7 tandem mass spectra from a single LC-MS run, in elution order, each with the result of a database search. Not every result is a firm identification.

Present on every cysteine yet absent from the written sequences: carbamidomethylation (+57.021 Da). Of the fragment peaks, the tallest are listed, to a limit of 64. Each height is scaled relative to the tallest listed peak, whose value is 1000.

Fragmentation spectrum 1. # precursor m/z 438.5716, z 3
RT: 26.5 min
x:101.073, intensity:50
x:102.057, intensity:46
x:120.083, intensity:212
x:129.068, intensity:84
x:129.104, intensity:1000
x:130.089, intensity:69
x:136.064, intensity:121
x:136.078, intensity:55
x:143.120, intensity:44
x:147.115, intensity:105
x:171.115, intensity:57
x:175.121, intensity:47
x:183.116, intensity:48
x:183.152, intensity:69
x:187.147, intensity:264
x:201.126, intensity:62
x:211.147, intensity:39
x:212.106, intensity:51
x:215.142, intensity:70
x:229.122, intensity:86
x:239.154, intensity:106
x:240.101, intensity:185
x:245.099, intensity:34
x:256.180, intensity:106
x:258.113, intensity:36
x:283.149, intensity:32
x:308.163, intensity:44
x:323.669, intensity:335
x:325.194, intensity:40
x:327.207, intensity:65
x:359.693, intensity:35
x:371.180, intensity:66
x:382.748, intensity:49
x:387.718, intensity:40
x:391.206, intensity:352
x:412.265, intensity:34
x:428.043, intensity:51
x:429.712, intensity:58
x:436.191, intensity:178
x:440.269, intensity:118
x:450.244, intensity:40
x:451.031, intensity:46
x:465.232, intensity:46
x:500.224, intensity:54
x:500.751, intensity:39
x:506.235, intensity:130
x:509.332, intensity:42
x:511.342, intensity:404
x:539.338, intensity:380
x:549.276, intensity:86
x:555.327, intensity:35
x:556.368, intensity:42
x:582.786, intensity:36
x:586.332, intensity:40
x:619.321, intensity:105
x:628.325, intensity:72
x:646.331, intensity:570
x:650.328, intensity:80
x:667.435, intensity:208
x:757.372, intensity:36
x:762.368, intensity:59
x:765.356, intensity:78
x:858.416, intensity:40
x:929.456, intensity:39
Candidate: TIVAATESGHTAR
Estimated probability: 90%
Runners-up: none
Chemical formula: C54H92N18O20 | Calculated mass: 1312.6735 Da | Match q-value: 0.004 | Residues whose order the peaks leave open: T1-I2, S8-A12
Annotated peaks: 187.15 -> a2 | 628.33 -> y6 | 215.14 -> b2 | 429.71 -> y8^2 | 175.12 -> y1 | 465.23 -> y9^2 | 102.06 -> Imm-E | 858.42 -> y8 | 500.75 -> y10^2 | 929.46 -> y9 | 757.37 -> y7

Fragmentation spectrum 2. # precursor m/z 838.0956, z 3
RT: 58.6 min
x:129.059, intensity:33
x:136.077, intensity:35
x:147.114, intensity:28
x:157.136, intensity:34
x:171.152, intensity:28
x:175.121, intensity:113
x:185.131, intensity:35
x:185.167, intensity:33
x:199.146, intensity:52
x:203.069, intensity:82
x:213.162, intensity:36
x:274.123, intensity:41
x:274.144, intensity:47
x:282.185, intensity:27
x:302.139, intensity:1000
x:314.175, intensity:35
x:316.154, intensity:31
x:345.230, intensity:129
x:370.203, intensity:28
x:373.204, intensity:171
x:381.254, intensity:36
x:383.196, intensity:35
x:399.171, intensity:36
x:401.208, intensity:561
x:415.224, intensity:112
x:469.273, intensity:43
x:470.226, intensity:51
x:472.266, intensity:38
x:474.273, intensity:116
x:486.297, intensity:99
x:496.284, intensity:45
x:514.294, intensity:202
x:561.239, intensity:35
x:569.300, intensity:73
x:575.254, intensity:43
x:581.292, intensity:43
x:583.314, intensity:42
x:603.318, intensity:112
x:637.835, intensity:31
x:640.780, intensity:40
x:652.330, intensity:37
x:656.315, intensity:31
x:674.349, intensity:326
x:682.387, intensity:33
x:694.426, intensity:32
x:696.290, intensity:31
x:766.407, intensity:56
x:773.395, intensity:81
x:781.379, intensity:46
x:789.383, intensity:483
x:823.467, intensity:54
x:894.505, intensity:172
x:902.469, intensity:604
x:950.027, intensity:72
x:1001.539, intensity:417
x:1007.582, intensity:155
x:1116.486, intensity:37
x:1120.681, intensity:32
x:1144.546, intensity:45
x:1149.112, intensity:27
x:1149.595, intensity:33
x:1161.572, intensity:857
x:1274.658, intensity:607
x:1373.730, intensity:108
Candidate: MVHNGIEYGDM(ox)QLIAESYALLK picked at isotope +1
Estimated probability: 90%
Runners-up: none
Chemical formula: C111H175N27O35S2 | Calculated mass: 2510.2185 Da | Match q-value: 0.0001 | Residues whose order the peaks leave open: M1-I6, Y8-D10, M11-Q12, S17-L21
Annotated peaks: 894.51 -> y8 | 1007.58 -> y9 | 823.47 -> y7 | 781.38 -> b7 | 652.33 -> b6 | 1116.49 -> b10 | 136.08 -> Imm-Y | 694.43 -> y6 | 1120.68 -> y10 | 696.29 -> b12^2 | 147.11 -> y1

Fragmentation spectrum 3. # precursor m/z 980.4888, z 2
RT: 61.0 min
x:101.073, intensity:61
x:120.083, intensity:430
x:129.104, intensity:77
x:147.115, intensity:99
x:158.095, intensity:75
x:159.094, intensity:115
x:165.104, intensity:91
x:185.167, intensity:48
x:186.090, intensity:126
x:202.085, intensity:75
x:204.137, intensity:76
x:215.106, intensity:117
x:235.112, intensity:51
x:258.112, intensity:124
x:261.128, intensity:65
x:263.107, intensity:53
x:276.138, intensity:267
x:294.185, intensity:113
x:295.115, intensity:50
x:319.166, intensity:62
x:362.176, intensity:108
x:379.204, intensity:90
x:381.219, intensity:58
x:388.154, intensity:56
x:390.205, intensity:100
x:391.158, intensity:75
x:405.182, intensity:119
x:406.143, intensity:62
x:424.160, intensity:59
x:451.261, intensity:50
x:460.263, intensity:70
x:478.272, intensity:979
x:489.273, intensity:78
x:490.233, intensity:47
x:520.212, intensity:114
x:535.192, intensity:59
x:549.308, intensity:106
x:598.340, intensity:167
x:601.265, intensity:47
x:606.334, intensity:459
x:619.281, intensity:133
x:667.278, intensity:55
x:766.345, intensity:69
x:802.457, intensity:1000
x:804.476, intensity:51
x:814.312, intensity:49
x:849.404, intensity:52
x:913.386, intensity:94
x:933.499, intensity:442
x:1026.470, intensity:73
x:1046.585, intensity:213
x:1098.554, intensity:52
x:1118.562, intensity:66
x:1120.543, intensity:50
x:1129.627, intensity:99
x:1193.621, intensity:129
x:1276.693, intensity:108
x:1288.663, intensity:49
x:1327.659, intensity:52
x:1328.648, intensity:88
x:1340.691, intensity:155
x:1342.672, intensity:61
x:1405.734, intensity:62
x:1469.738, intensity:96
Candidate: VDFQEFM(ox)IMPVGAPSFK picked at isotope +1
Estimated probability: 99%
Runners-up: none
Chemical formula: C91H135N19O25S2 | Calculated mass: 1957.9318 Da | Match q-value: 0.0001 | Protein match: Enolase (eno, A0A2R7ZY60) | Residues whose order the peaks leave open: V1-D2, P10-V11
Annotated peaks: 802.46 -> y8 | 478.27 -> y4 | 606.33 -> y6 | 933.50 -> y9 | 120.08 -> Imm-F | 276.14 -> int FQ | 1046.59 -> y10 | 1340.69 -> y12 | 619.28 -> b5 | 1193.62 -> y11 | 258.11 -> int QE | 405.18 -> int FQE | 215.11 -> b2 | 520.21 -> int DFQE | 294.19 -> y2 | 362.18 -> b3 | 1276.69 -> y12-64 | 549.31 -> y5 | 147.12 -> y1 | 1129.63 -> y11-64 | 1469.74 -> y13 | 913.39 -> b7 | 129.10 -> y1-18 | 1026.47 -> b8 | 460.26 -> y4-18 | 766.35 -> b6 | 261.13 -> int M(ox)I | 1405.73 -> y13-64 | 101.07 -> Imm-Q | 424.16 -> int EFM(ox) | 381.22 -> y3 | 263.11 -> int DF | 235.11 -> int SF | 295.12 -> int FM(ox) | 490.23 -> b4 | 601.27 -> b5-18

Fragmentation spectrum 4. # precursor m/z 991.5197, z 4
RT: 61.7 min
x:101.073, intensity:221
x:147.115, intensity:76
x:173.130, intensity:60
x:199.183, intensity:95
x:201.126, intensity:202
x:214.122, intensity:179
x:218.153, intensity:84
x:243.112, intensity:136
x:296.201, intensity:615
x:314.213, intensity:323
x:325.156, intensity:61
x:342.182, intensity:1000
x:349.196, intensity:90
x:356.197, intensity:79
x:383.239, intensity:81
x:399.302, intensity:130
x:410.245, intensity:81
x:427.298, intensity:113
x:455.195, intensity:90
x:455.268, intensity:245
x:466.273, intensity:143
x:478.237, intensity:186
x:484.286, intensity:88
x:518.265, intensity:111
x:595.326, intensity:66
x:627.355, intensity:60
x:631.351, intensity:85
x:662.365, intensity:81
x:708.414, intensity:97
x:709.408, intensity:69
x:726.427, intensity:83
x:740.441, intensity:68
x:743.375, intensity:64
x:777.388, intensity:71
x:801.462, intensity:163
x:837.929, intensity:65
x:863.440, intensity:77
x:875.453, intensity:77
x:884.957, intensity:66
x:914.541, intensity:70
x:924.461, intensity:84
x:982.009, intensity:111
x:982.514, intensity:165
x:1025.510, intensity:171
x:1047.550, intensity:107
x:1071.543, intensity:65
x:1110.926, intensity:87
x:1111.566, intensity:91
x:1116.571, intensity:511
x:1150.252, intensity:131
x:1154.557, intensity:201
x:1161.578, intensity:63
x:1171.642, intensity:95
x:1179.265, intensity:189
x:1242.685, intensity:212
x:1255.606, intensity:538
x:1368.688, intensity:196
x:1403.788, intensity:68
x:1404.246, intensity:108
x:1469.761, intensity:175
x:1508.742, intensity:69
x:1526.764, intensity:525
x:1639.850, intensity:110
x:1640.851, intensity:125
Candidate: LSIISTPN(deam)QDSPLSEGKTPILGLDVWEHAYYLNYK
Estimated probability: 60%
Runners-up: LSIISTPNQ(deam)DSPLSEGKTPILGLDVWEHAYYLNYK (confidence 15%); LSIISTPNQDSPLSEGKTPILGLDVWEHAYYLNYK picked at isotope +1 (confidence 15%)
Annotated peaks for the first candidate: 342.18 -> y5-17^2 | 296.20 -> b3-18 | 314.21 -> b3 | 101.07 -> Imm-Q | 201.13 -> b2 | 399.30 -> a4 | 1640.85 -> b16 | 427.30 -> b4 | 1047.55 -> y17^2 | 863.44 -> y6 | 147.12 -> y1 | 884.96 -> b17^2 | 1071.54 -> y8 | 743.38 -> y11^2 | 173.13 -> a2

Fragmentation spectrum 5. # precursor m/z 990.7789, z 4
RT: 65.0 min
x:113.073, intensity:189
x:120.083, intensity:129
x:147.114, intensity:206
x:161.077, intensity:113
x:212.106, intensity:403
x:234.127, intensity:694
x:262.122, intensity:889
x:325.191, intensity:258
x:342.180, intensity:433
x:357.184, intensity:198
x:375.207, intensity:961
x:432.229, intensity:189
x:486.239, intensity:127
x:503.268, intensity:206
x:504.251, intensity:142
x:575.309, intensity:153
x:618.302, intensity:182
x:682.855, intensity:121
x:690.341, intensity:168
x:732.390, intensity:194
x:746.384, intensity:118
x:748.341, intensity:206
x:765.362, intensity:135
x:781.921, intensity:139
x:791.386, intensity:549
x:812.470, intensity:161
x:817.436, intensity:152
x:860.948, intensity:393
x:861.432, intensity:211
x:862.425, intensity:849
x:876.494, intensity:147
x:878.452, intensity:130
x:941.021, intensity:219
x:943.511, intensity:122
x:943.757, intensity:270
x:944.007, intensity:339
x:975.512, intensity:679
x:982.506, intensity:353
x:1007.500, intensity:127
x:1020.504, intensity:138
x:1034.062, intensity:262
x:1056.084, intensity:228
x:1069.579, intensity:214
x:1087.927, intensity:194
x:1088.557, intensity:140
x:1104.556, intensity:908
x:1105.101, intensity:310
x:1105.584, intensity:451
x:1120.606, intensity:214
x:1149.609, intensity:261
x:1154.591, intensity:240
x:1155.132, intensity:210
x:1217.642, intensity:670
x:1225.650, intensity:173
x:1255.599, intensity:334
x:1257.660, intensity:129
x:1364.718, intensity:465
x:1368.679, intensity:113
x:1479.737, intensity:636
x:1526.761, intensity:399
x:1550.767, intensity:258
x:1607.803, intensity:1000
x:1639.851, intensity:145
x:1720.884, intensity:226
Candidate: GMPNLSVIRPADGN(deam)EVVAAWEQAITSTDHPTVLVLTR picked at isotope +1
Estimated probability: 50%
Runners-up: GMPN(deam)LSVIRPADGNEVVAAWEQAITSTDHPTVLVLTR picked at isotope +1 (confidence 35%)
Protein match: Transketolase (tkt, A0AAW8R8E8)
Annotated peaks for the first candidate: 1104.56 -> b21^2 | 944.01 -> y35^4 iso2 | 1105.10 -> y20^2 | 943.76 -> y35^4 iso1 | 1034.06 -> y18^2 | 1149.61 -> y32^3 | 941.02 -> y17^2 | 1120.61 -> y31^3 | 1069.58 -> y19^2 | 812.47 -> y15^2 | 876.49 -> y16^2 | 943.51 -> y35^4 | 161.08 -> a2

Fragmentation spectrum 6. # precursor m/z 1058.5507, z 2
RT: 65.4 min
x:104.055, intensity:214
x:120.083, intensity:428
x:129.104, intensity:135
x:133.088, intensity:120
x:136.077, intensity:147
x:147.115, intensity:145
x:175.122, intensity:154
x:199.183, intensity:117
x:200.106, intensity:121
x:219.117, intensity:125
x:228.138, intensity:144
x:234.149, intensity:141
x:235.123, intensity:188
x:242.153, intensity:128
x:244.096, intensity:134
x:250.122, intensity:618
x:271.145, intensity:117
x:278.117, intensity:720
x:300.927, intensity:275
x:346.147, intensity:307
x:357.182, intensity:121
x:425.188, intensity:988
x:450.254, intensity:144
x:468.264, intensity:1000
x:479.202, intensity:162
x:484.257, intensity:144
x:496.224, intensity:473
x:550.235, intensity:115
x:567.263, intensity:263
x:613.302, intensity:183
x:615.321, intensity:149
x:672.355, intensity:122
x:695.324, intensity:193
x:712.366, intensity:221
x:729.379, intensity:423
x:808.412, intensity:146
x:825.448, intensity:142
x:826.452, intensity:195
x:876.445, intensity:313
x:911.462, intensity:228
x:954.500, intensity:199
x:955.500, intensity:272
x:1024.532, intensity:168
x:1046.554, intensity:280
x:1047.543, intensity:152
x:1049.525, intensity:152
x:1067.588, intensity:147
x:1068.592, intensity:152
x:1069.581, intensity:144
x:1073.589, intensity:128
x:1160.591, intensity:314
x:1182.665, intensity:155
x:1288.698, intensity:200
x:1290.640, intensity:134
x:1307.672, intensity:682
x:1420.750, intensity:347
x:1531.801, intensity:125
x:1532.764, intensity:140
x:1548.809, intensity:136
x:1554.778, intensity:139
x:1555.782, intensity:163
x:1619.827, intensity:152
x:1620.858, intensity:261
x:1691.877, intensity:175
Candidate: NYFAAQIFNGLFGGFPHSK picked at isotope +1
Estimated probability: 90%
Runners-up: none
Chemical formula: C102H139N25O25 | Calculated mass: 2114.0374 Da | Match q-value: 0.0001 | Residues whose order the peaks leave open: N1-Y2, G10-L11, G14-F15, P16-H17
Annotated peaks: 468.26 -> y4 | 425.19 -> b3 | 278.12 -> b2 | 1307.67 -> y12 | 250.12 -> a2 | 496.22 -> b4 | 120.08 -> Imm-F | 729.38 -> y7 | 1420.75 -> y13 | 1160.59 -> y11 | 876.45 -> y8 | 1046.55 -> y10 | 567.26 -> b5 | 695.32 -> b6 | 235.12 -> int PH | 479.20 -> b4-17 | 1049.53 -> precursor-17^2 | 1619.83 -> y15 | 136.08 -> Imm-Y | 808.41 -> b7 | 147.12 -> y1 | 450.25 -> y4-18 | 234.15 -> y2 | 1548.81 -> y14 | 129.10 -> y1-18 | 1290.64 -> y12-17 | 242.15 -> int QI | 219.12 -> int FA | 1531.80 -> y14-17 | 672.36 -> y6 | 200.11 -> int AQ | 271.15 -> int AAQ | 550.24 -> b5-17

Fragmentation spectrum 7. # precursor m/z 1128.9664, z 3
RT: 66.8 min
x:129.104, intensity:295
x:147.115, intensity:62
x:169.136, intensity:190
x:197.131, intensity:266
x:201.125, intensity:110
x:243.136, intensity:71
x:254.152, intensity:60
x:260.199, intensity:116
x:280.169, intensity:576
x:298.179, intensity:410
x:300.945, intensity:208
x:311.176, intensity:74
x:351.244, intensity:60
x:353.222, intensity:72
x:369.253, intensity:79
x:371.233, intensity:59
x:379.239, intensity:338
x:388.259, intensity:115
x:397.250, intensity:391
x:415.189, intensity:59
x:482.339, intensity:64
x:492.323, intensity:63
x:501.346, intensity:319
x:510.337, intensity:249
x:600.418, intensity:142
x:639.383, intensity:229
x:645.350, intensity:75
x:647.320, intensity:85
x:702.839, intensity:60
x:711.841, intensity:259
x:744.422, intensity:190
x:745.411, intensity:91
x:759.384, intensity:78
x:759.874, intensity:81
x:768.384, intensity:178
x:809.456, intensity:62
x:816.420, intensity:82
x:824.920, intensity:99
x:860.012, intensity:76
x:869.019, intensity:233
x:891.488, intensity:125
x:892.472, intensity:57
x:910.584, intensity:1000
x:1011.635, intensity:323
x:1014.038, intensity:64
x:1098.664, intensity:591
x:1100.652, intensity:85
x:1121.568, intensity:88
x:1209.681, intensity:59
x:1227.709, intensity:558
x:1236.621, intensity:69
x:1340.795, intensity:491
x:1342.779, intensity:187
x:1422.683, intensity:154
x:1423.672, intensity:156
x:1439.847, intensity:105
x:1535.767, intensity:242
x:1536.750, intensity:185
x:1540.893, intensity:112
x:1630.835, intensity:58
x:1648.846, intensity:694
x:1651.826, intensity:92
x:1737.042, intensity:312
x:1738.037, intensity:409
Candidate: KVGMTQVFTEN(deam)GELIPVTVIESTPNVVLQLK
Estimated probability: 95%
Runners-up: none
Chemical formula: C152H254N36O48S | Calculated mass: 3383.8262 Da | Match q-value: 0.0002 | Protein match: Large ribosomal subunit protein uL3 (rplC, A0A2R7ZTX4) | Residues whose order the peaks leave open: K1-Q6, T9-E10, P16-V17, P24-V26
Annotated peaks: 910.58 -> y8 | 1648.85 -> b15 | 1098.66 -> y10 | 280.17 -> int PVT-18 | 1227.71 -> y11 | 1340.80 -> y12 | 298.18 -> int PVT | 1738.04 -> y16 iso1 | 397.25 -> int PVTV | 1011.64 -> y9 | 501.35 -> y4 | 1737.04 -> y16 | 129.10 -> y1-18 | 197.13 -> int PV | 711.84 -> b13^2 | 510.34 -> int PVTVI | 1535.77 -> b14 | 869.02 -> y16^2 | 639.38 -> int PVTVIE | 169.14 -> int PV-28 | 744.42 -> b7 | 768.38 -> b14^2 | 1422.68 -> b13 | 600.42 -> y5 | 891.49 -> b8 | 260.20 -> y2 | 388.26 -> y3 | 1540.89 -> y14 | 201.13 -> int VT | 1439.85 -> y13 | 824.92 -> b15^2 | 1121.57 -> b10 | 647.32 -> b12^2 | 816.42 -> b15-17^2 | 759.87 -> b14-17^2 | 759.38 -> b14-18^2 | 860.01 -> y16-18^2 | 645.35 -> b6 | 311.18 -> int PNV | 243.14 -> int EL | 1236.62 -> b11 | 1014.04 -> b19-18^2 | 147.12 -> y1 | 702.84 -> b13-18^2 | 1209.68 -> y11-18 | 415.19 -> int N(deam)GEL | 371.23 -> y3-17 | 1630.84 -> b15-18

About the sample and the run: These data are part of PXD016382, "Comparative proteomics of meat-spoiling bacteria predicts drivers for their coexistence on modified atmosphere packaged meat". The sample: material: bacterial cells; medium: meat simulation medium; time: exponential growth phase. For digestion, trypsin was used. Peptides were fragmented with HCD and the spectra were recorded on Q Exactive HF-X.